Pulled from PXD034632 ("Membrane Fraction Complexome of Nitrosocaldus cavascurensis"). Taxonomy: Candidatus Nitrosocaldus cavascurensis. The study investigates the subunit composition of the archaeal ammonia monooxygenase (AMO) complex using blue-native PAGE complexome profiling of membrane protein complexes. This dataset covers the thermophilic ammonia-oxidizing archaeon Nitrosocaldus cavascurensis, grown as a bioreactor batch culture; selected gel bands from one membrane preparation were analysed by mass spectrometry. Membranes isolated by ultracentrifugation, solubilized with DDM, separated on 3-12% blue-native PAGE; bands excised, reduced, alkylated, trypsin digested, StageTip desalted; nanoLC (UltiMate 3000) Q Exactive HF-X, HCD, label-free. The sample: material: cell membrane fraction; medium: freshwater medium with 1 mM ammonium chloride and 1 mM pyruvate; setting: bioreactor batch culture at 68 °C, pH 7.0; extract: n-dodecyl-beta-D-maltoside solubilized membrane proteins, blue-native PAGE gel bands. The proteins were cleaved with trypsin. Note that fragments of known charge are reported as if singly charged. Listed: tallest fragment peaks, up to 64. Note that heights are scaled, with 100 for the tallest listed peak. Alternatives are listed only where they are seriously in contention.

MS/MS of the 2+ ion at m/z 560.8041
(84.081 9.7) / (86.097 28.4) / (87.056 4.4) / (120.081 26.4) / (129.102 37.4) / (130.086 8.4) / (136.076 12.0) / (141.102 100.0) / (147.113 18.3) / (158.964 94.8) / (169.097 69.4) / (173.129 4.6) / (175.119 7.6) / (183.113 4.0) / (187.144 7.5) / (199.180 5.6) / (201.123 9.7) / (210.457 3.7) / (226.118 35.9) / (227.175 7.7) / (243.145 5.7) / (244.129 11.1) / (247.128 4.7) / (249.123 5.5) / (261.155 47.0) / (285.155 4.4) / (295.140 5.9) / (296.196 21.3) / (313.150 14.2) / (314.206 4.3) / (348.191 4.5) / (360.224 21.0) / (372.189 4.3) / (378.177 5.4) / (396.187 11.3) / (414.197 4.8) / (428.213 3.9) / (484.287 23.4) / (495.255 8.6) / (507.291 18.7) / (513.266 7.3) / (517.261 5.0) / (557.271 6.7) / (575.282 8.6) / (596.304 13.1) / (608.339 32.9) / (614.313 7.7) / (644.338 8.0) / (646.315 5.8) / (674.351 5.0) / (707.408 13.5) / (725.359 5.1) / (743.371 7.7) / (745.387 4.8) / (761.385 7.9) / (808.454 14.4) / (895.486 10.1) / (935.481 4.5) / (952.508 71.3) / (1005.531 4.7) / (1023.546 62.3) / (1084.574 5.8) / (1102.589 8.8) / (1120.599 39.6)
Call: PAGSTVTFVNK
Assignment confidence: 99%
Lower-ranked matches: n/a
PTMs: none | Chemical formula: C50H81N13O16 | Error: +1.1 ppm | Intensity explained: 73% | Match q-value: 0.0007 | Protein match: Cupredoxin (NCAV_1650, A0A2K5AT37) | Organism: Candidatus Nitrosocaldus | Measured neutral mass: 1119.594 Da
Peak identities:
m/z 147.113: y1
m/z 261.155: y2
m/z 360.224: y3
m/z 507.291: y4
m/z 608.339: y5
m/z 707.408: y6
m/z 808.454: y7
m/z 895.486: y8
m/z 952.508: y9
m/z 1023.546: y10
m/z 169.097: b2
m/z 226.118: b3
m/z 313.150: b4
m/z 414.197: b5
m/z 513.266: b6
m/z 614.313: b7
m/z 761.385: b8
m/z 129.102: y1-H2O
m/z 130.086: y1-NH3
m/z 243.145: y2-H2O
m/z 244.129: y2-NH3
m/z 935.481: y9-NH3
m/z 1005.531: y10-H2O
m/z 295.140: b4-H2O
m/z 396.187: b5-H2O
m/z 495.255: b6-H2O
m/z 596.304: b7-H2O
m/z 743.371: b8-H2O
m/z 141.102: a2
m/z 285.155: a4
m/z 1120.599: p
m/z 173.129: int. TV-CO
m/z 183.113: int. TV-H2O
m/z 201.123: int. TV
m/z 249.123: int. TF
m/z 348.191: int. VTF
m/z 84.081: K-NH3 immonium
m/z 87.056: N immonium
m/z 120.081: F immonium